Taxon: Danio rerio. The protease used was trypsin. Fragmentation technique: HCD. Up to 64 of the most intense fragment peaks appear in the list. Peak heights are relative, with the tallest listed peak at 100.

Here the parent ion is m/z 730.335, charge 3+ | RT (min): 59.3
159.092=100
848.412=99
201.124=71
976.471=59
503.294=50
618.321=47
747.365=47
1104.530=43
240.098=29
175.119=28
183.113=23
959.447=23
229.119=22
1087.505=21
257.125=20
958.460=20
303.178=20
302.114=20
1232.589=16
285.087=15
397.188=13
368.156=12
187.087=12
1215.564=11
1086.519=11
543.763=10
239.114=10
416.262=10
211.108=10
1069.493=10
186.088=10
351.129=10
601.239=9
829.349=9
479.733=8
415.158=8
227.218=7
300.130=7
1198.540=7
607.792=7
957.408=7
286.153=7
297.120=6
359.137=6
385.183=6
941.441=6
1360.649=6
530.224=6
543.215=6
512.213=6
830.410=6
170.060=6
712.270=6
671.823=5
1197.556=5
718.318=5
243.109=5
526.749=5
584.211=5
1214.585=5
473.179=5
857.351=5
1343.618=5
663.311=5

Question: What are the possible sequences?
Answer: EVWDGGGQQQQQTEDSLQR [near certain, 99%]

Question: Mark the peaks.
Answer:
- W immonium, 159.092
- y7, 848.412
- a2, 201.124
- y8, 976.471
- y4, 503.294
- y5, 618.321
- y6, 747.365
- y9, 1104.530
- y1, 175.119
- y8-NH3, 959.447
- b2, 229.119
- y9-NH3, 1087.505
- internal QQ, 257.125
- y8-H2O, 958.460
- y2, 303.178
- internal WD, 302.114
- y10, 1232.589
- b3-H2O, 397.188
- y10-NH3, 1215.564
- y9-H2O, 1086.519
- y9-H2O++, 543.763
- y3, 416.262
- b2-H2O, 211.108
- internal GQ, 186.088
- b8, 829.349
- y8-H2O++, 479.733
- internal GGGQ, 300.130
- y10-H2O++, 607.792
- b9, 957.408
- y2-NH3, 286.153
- internal WDG, 359.137
- internal QQQ, 385.183
- y11, 1360.649
- b4, 530.224
- b4-H2O, 512.213
- y11-H2O++, 671.823
- internal GGQ, 243.109
- y10-H2O, 1214.585
- y11-NH3, 1343.618

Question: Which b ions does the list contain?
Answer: b2, b4, b8 and b9.